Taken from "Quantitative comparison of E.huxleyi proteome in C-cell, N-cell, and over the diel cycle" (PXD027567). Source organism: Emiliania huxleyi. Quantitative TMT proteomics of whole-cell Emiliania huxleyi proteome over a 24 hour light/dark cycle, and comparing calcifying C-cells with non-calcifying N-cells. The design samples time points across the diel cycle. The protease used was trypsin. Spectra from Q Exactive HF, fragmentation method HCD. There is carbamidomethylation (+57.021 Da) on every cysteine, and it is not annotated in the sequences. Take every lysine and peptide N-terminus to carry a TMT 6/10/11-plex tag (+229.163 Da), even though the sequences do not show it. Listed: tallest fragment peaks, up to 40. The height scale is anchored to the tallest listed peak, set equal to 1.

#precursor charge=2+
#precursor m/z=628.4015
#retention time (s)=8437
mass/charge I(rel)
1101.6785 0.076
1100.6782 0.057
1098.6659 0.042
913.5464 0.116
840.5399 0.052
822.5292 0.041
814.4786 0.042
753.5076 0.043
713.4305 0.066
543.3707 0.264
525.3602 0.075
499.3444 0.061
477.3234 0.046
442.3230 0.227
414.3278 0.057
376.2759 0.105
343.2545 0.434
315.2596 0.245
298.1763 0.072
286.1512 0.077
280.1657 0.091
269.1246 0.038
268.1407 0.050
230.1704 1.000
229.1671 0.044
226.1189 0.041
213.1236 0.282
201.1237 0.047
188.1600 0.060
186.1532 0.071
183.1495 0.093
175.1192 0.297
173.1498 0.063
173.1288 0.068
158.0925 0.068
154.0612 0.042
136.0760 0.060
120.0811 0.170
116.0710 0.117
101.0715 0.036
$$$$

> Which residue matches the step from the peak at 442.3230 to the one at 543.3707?
A gap of 101.0477 fits threonine (T), residue mass 101.0477.

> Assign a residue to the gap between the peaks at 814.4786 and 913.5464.
Delta = 99.0678; match: valine (V) (residue mass 99.0684).

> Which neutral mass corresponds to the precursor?
(m/z − 1.00728) × 2 = 1254.788 Da.

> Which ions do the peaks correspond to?
ion	m/z
cleaved tag	230.1704
b1	343.2545
y1	175.1192
b3	543.3707
a1	315.2596
b2	442.3230
y8	913.5464
internal-VTP-H2O	280.1657
y2-NH3	286.1512
b3-H2O	525.3602
internal-VTP	298.1763
internal-VT-CO	173.1288
y1-NH3	158.0925
y6	713.4305
a2	414.3278
b6	840.5399
internal-VT	201.1237
b5	753.5076
y7	814.4786
b6-H2O	822.5292
immonium Q	101.0715

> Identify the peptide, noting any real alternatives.
LVTPISLQR (very high)

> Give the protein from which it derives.
40S ribosomal protein S6 (EMIHUDRAFT_354741, R1CHH6), residues 183 to 191.